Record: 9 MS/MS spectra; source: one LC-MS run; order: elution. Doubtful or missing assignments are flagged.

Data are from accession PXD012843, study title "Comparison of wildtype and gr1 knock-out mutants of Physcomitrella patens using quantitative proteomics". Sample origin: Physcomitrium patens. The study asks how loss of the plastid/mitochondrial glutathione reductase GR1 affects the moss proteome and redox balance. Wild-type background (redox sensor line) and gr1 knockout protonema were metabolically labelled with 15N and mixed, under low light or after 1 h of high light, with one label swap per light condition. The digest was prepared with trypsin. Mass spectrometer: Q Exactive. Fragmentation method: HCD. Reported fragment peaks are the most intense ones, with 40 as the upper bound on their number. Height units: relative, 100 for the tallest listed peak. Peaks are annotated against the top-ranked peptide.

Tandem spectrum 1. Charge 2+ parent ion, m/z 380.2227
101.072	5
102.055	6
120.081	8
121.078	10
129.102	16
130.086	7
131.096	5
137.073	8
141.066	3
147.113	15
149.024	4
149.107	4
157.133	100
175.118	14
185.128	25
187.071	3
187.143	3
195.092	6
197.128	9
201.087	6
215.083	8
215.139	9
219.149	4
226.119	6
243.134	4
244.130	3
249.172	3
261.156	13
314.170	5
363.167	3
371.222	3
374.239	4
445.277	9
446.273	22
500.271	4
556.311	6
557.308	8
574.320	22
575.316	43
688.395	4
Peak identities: 147.113 -> y1, 261.156 -> y2, 374.239 -> y3, 445.277 -> y4, 574.320 -> y5, 185.128 -> b2, 314.170 -> b3, 129.102 -> y1-H2O, 130.086 -> y1-NH3, 244.130 -> y2-NH3, 556.311 -> y5-H2O, 157.133 -> a2, 201.087 -> internal-EA, 215.139 -> internal-LE-CO, 243.134 -> internal-LE, 102.055 -> Imm-E
Putative peptide: ALEALNK selected as M+1
Est. probability: 80%
Not ruled out: ALEGTIR (prob. 5%)
Precursor neutral mass: 758.431 Da (M+1 peak)

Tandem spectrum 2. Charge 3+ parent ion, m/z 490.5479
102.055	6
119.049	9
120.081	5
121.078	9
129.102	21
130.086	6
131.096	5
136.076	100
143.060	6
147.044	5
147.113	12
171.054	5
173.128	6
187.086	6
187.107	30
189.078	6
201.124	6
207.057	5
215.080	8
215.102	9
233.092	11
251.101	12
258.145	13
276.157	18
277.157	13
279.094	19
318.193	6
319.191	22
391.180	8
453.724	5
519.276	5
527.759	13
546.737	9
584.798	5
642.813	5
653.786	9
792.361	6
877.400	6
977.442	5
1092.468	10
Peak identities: 147.113 -> y1, 276.157 -> y2, 391.180 -> y3, 519.276 -> y4, 977.442 -> y8, 1092.468 -> y9, 546.737 -> y9^2+, 653.786 -> y11^2+, 279.094 -> b2, 129.102 -> y1-H2O, 130.086 -> y1-NH3, 258.145 -> y2-H2O, 251.101 -> a2, 187.107 -> internal-DV-CO, 215.102 -> internal-DV, 102.055 -> Imm-E, 136.076 -> Imm-Y
Putative peptide: YDVDDDEVKDEK
Est. probability: 99%
Modifications: none
Taxon: Physcomitrium patens
Precursor neutral mass: 1468.622 Da

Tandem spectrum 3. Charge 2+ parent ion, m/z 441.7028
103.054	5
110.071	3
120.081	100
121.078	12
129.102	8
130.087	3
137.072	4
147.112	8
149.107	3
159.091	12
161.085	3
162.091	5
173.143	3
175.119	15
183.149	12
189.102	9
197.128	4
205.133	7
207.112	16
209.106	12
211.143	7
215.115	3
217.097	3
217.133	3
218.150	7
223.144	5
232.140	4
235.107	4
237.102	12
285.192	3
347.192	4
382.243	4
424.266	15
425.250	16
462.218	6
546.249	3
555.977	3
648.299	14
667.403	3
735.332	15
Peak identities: 147.112 -> y1, 218.150 -> y2, 347.192 -> y3, 462.218 -> y4, 648.299 -> y5, 735.332 -> y6, 235.107 -> b2, 129.102 -> y1-H2O, 130.087 -> y1-NH3, 217.097 -> b2-H2O, 207.112 -> a2, 120.081 -> Imm-F, 159.091 -> Imm-W
Putative peptide: FSWDEAK
Est. probability: 99%
Modifications: none
Taxon: Physcomitrium patens
Precursor neutral mass: 881.391 Da

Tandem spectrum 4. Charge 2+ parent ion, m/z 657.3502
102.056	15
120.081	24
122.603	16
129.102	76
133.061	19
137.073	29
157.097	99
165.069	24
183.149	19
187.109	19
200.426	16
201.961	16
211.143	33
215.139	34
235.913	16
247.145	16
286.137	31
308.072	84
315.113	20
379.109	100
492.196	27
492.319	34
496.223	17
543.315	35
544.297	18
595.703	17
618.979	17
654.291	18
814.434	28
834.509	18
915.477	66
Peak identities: 543.315 -> y5, 814.434 -> y8, 915.477 -> y9, 157.097 -> b2, 286.137 -> b3, 129.102 -> a2, 102.056 -> Imm-E
Putative peptide: GVEITDGVIEGPK
Est. probability: 90%
Modifications: none
Taxon: Physcomitrium patens
Precursor neutral mass: 1312.686 Da

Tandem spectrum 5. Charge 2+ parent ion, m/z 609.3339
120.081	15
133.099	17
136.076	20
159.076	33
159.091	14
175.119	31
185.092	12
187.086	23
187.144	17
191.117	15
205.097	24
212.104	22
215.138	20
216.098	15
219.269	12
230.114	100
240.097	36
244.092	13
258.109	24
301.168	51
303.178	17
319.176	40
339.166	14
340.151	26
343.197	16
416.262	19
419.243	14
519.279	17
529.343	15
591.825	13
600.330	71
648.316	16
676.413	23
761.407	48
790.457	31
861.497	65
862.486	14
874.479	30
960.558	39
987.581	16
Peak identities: 175.119 -> y1, 303.178 -> y2, 416.262 -> y3, 529.343 -> y4, 676.413 -> y5, 790.457 -> y6, 861.497 -> y7, 960.558 -> y8, 258.109 -> b2, 240.097 -> b2-H2O, 339.166 -> b3-H2O, 340.151 -> b3-NH3, 230.114 -> a2, 600.330 -> precursor-H2O^2+, 120.081 -> Imm-F
Putative peptide: QEVANFILQR
Est. probability: 99%
Modifications: none
Precursor neutral mass: 1216.653 Da

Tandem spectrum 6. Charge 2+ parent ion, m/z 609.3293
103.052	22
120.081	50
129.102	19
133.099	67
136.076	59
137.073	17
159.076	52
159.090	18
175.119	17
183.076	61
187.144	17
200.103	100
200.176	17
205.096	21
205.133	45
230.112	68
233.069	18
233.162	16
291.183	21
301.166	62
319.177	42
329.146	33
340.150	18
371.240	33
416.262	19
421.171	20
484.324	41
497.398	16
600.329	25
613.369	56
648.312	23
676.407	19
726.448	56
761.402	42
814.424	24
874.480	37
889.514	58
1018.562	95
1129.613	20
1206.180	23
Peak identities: 175.119 -> y1, 371.240 -> y3, 484.324 -> y4, 613.369 -> y5, 726.448 -> y6, 889.514 -> y7, 1018.562 -> y8, 200.103 -> b2, 329.146 -> b3, 183.076 -> b2-NH3, 600.329 -> precursor-H2O^2+, 421.171 -> internal-QEY, 136.076 -> Imm-Y
Putative peptide: AQEYIELPVR
Est. probability: 99%
Modifications: none
Taxon: Physcomitrium patens
Precursor neutral mass: 1216.644 Da

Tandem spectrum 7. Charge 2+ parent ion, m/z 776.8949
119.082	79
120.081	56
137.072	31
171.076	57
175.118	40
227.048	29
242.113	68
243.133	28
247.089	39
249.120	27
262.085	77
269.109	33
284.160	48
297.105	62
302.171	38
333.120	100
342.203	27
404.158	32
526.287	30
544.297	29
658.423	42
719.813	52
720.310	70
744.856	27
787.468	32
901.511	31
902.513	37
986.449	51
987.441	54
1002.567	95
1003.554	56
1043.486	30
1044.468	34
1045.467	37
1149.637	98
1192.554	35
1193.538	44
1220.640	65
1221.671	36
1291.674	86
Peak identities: 175.118 -> y1, 658.423 -> y6, 787.468 -> y7, 901.511 -> y8, 1002.567 -> y9, 1149.637 -> y10, 1220.640 -> y11, 262.085 -> b2, 333.120 -> b3, 404.158 -> b4, 120.081 -> Imm-F
Putative peptide: TC[Carbamidomethyl]AAFTNEGSILIR
Est. probability: 99%
Modifications: carbamidomethylation on C2
Taxon: Physcomitrium patens
Precursor neutral mass: 1551.775 Da

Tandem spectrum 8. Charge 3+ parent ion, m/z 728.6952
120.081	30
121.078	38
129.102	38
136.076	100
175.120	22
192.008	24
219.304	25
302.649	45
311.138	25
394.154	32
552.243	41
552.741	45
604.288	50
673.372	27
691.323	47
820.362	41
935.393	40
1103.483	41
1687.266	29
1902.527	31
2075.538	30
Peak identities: 175.120 -> y1, 604.288 -> y5, 302.649 -> y5^2+, 691.323 -> y6, 820.362 -> y7, 935.393 -> y8, 1103.483 -> y10, 552.243 -> y10^2+, 311.138 -> internal-YF, 120.081 -> Imm-F, 136.076 -> Imm-Y, 552.741 -> y10^2+ M+1
Putative peptide: GKPLVLYFYPADESPAC[Carbamidomethyl]TR
Est. probability: 90%
Modifications: carbamidomethylation on C17
Taxon: Physcomitrium patens
Precursor neutral mass: 2183.064 Da

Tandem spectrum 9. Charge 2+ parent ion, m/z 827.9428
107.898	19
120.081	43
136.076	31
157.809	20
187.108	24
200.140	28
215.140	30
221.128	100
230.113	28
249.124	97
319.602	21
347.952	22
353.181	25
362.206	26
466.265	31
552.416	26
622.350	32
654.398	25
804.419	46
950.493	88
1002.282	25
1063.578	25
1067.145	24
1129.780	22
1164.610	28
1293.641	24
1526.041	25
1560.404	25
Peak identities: 466.265 -> y4, 622.350 -> y6, 950.493 -> y9, 1063.578 -> y10, 1164.610 -> y11, 249.124 -> b2, 362.206 -> b3, 200.140 -> y2-H2O, 804.419 -> y8-NH3, 221.128 -> a2, 215.140 -> internal-TI, 120.081 -> Imm-F
Putative peptide: TFIETIEQAGVFTAK
Est. probability: 99%
Modifications: none
Precursor neutral mass: 1653.871 Da